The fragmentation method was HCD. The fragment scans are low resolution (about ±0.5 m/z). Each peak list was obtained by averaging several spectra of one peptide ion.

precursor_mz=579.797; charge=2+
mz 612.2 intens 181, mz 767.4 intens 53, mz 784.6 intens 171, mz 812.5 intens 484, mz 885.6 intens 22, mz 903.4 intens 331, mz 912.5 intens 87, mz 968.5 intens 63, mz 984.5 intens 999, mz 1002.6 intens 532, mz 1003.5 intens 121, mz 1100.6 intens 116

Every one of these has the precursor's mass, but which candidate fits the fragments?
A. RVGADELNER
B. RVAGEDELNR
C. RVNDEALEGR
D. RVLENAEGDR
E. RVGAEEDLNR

RVLENAEGDR (D). Count the b and y ions that match: 3 for A, 3 for B, 3 for C, 5 for D and 3 for E.

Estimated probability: 99%
Peak annotations:
ion	m/z
y_8	903.4
y_9	1002.6
b_5	612.2
b_7	812.5
b_9	984.5
y_8-18	885.6
a_7	784.6
y_9 isotope	1003.5